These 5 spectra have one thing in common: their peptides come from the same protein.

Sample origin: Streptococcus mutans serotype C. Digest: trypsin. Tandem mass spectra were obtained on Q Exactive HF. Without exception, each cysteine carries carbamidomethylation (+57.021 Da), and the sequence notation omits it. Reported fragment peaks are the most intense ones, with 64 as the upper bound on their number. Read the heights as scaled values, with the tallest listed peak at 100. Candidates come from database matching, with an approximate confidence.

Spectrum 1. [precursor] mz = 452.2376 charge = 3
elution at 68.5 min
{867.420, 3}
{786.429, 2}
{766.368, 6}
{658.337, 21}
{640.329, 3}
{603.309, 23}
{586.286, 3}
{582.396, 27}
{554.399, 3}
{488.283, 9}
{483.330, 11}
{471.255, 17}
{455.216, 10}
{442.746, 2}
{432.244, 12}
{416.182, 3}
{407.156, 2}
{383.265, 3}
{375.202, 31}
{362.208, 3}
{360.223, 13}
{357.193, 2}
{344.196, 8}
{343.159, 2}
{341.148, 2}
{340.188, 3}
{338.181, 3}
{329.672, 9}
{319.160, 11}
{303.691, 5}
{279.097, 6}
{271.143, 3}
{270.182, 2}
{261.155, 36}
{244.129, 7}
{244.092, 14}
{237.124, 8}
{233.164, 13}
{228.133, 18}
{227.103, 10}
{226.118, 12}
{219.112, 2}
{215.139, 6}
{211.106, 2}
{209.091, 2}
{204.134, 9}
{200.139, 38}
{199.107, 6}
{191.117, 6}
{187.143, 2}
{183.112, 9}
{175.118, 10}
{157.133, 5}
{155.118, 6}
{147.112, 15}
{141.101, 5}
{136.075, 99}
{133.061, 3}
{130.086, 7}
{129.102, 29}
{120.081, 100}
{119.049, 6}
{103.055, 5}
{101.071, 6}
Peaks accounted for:
147.112  y(1)
261.155  y(2)
360.223  y(3)
603.309  y(5)
766.368  y(6)
228.133  b(2)
375.202  b(3)
488.283  b(4)
867.420  b(7)
129.102  y(1)-H2O
130.086  y(1)-NH3
244.129  y(2)-NH3
586.286  y(5)-NH3
211.106  b(2)-NH3
357.193  b(3)-H2O
471.255  b(4)-NH3
200.139  a(2)
187.143  LT-CO internal
215.139  LT internal
244.092  DQ internal
279.097  YD internal
343.159  DQV internal
344.196  FLT-H2O internal
362.208  FLT internal
407.156  YDQ internal
101.071  immonium Q
120.081  immonium F
136.075  immonium Y
Assignment: NLFLTYDQVNK (confident)

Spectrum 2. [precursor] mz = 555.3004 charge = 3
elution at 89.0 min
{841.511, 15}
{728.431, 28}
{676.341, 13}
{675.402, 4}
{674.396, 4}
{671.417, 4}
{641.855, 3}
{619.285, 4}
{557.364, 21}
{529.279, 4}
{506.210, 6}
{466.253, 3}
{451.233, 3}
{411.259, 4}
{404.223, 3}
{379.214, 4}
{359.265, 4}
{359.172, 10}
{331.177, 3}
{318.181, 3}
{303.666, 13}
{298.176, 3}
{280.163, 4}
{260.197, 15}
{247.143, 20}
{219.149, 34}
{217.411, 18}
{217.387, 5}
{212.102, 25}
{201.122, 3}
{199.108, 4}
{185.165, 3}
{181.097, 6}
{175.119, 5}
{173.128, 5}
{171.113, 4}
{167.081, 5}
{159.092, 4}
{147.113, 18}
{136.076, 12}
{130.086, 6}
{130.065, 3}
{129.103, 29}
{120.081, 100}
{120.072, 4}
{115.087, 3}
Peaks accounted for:
147.113  y(1)
260.197  y(2)
359.265  y(3)
557.364  y(5)
671.417  y(6)
728.431  y(7)
841.511  y(8)
247.143  b(2)
318.181  b(3)
529.279  b(5)
676.341  b(6)
129.103  y(1)-H2O
130.086  y(1)-NH3
219.149  a(2)
171.113  IG internal
173.128  TV-CO internal
181.097  PT-H2O internal
199.108  PT internal
201.122  TV internal
212.102  PN internal
280.163  PTV-H2O internal
298.176  PTV internal
359.172  PNF internal
411.259  PTVL internal
120.081  immonium F
Assignment: VFAPNFM[Oxidation]IGNPTVLK (confident)

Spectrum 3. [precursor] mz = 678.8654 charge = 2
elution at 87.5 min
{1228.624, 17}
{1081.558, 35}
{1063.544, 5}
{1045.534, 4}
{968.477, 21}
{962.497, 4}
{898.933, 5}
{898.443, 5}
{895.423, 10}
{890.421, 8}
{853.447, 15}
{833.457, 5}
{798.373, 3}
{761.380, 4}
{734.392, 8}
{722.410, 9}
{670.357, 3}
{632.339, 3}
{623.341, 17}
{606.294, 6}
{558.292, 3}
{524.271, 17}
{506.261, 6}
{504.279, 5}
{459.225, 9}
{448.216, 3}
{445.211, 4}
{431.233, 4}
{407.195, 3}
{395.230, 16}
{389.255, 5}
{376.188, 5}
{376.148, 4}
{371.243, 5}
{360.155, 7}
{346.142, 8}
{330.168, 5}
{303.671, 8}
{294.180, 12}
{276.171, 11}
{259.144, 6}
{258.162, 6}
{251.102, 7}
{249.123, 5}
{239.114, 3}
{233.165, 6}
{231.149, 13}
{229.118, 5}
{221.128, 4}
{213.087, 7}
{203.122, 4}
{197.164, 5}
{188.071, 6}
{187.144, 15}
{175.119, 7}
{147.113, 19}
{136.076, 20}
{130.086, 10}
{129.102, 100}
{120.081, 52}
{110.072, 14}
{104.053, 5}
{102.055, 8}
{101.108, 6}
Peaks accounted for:
147.113  y(1)
294.180  y(2)
395.230  y(3)
524.271  y(4)
623.341  y(5)
722.410  y(6)
853.447  y(7)
968.477  y(8)
1081.558  y(9)
1228.624  y(10)
276.171  b(2)
389.255  b(3)
504.279  b(4)
734.392  b(6)
833.457  b(7)
962.497  b(8)
1063.544  b(9)
129.102  y(1)-H2O
130.086  y(1)-NH3
506.261  y(4)-H2O
258.162  b(2)-H2O
259.144  b(2)-NH3
371.243  b(3)-H2O
1045.534  b(9)-H2O
101.108  a(1)
670.357  parent-NH3^2+
221.128  TF-CO internal
229.118  LD internal
249.123  TF internal
330.168  VET internal
346.142  DMV internal
376.188  FLD internal
445.211  DMVV internal
459.225  LDMV internal
102.055  immonium E
104.053  immonium M
120.081  immonium F
Assignment: KFLDMVVETFK (confident)
Probably mixed in: KGVAEFEEFTPDYLMEK [z=3] - y(3) 407.195, b(6) 632.339, b(7) 761.380, y(6) 798.373, b(8) 890.421, y(7) 895.423

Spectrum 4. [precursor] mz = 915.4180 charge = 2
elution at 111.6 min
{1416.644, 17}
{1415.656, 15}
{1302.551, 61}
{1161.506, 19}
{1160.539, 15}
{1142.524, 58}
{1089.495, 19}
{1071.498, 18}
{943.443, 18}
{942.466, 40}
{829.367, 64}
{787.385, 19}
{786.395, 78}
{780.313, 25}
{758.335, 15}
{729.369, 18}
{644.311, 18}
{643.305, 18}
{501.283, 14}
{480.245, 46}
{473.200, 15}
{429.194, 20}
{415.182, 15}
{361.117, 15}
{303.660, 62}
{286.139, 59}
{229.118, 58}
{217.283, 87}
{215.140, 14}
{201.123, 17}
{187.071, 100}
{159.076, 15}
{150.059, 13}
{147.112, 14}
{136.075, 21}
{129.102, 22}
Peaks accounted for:
147.112  y(1)
480.245  y(4)
643.305  y(5)
758.335  y(6)
829.367  y(7)
942.466  y(8)
1071.498  y(9)
1142.524  y(10)
1302.551  y(11)
1415.656  y(12)
187.071  b(2)
286.139  b(3)
415.182  b(4)
129.102  y(1)-H2O
159.076  a(2)
201.123  EV-CO internal
229.118  EV internal
361.117  CAE internal
429.194  EIAD internal
136.075  immonium Y
Assignment: GEVELCAEIADYFADK (confident)

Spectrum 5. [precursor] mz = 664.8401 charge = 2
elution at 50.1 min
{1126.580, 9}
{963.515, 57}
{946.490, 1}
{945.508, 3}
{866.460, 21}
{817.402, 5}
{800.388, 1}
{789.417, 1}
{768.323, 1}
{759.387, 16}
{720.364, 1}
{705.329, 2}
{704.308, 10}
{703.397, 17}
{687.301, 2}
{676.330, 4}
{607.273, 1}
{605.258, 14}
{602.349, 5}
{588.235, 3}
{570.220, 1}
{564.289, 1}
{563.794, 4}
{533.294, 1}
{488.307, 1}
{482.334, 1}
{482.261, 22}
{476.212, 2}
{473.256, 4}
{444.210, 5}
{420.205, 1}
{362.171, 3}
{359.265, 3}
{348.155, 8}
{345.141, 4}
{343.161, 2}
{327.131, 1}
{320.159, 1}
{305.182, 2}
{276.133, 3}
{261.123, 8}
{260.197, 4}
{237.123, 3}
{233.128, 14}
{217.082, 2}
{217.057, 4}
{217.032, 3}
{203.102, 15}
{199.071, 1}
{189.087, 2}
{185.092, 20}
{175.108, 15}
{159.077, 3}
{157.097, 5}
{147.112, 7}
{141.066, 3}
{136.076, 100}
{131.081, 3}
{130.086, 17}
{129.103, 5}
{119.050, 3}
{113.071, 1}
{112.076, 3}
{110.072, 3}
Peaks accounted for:
147.112  y(1)
260.197  y(2)
359.265  y(3)
488.307  y(4)
602.349  y(5)
703.397  y(6)
866.460  y(7)
963.515  y(8)
482.261  y(8)^2+
1126.580  y(9)
563.794  y(9)^2+
203.102  b(2)
129.103  y(1)-H2O
130.086  y(1)-NH3
945.508  y(8)-H2O
946.490  y(8)-NH3
473.256  y(8)-H2O^2+
185.092  b(2)-H2O
348.155  b(3)-H2O
175.108  a(2)
233.128  YP-CO internal
261.123  YP internal
327.131  TNE-H2O internal
343.161  NEV internal
345.141  TNE internal
362.171  TYP internal
444.210  TNEV internal
476.212  PYTN internal
605.258  PYTNE internal
136.076  immonium Y
Assignment: TTYPYTNEVLK (confident)

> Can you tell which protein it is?
NAD-dependent succinate-semialdehyde dehydrogenase (IGS65_007430, A0AAX1K196).

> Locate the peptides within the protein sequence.
TTYPYTNEVLK (5-15), GEVELCAEIADYFADK (83-98), VFAPNFMIGNPTVLK (141-155), NLFLTYDQVNK (183-193), KFLDMVVETFK (279-289).

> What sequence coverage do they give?
14%, that is 64 of 458 residues.